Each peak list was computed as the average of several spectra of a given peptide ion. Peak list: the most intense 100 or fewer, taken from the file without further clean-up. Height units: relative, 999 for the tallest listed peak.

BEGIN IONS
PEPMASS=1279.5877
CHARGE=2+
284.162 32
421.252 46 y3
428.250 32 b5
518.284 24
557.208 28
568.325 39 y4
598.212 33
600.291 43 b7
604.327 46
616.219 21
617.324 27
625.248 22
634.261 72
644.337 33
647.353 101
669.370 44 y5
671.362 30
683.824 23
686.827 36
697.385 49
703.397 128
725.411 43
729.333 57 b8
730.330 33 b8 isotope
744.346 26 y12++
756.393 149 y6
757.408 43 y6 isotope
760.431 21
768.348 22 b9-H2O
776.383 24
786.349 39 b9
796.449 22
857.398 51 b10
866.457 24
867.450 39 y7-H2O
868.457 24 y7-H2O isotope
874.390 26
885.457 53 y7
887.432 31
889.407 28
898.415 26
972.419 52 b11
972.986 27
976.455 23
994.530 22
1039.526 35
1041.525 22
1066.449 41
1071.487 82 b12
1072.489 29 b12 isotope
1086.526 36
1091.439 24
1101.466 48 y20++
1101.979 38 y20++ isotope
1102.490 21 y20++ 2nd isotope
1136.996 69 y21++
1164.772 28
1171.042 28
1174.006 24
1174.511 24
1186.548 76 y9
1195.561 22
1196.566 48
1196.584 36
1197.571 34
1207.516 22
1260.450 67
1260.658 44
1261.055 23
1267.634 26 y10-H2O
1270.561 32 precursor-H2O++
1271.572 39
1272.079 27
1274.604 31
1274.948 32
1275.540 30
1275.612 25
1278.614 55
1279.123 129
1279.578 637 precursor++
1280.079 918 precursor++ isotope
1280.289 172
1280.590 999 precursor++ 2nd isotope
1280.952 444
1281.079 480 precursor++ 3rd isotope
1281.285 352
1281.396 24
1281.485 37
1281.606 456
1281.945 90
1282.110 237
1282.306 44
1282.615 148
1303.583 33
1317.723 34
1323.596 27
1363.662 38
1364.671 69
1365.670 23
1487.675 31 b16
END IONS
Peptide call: TLAAAGDEGADVSDVDWESTFFVR
Confidence in the match: confident
Formula: C112H164N28O41; Calculated mass: 2557.1609 Da; Share of listed intensity explained: 51%

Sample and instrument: Organism: Zea mays. MS/MS fragmentation: CID.